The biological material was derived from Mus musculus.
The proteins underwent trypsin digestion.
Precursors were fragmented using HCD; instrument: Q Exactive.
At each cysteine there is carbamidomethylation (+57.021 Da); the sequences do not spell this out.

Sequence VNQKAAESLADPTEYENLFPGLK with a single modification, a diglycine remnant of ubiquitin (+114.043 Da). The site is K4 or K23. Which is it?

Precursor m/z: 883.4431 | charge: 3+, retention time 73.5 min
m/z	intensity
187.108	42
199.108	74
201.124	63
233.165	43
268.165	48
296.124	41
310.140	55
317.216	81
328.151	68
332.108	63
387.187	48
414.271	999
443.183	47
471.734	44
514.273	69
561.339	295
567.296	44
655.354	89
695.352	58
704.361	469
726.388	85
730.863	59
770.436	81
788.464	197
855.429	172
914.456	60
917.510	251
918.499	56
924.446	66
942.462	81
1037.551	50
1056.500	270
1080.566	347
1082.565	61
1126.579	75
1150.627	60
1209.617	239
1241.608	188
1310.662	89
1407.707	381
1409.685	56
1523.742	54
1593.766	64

The site that agrees with y4+ at 414.271, y12++ at 704.361 and y9+ at 1080.566 is K4 and not K23. Position of the modification: K4. Written out: VNQK[GG]AAESLADPTEYENLFPGLK.

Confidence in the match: 0.99
Fragment assignments: internal PT (199.11), internal SL (201.12), internal PGL (268.17), internal PTE-H2O (310.14), y3+ (317.22), internal PTE (328.15), internal SLAD (387.19), y4+ (414.27), b8++ (471.73), y5+ (561.34), b5+ (655.35), y12-H2O++ (695.35), y12++ (704.36), b6+ (726.39), y7+ (788.46), b7+ (855.43), y8+ (917.51), b8-H2O+ (924.45), b8+ (942.46), y9+ (1080.57), b10+ (1126.58), y10+ (1209.62), b11+ (1241.61), y11+ (1310.66), y12+ (1407.71), y14+ (1593.77)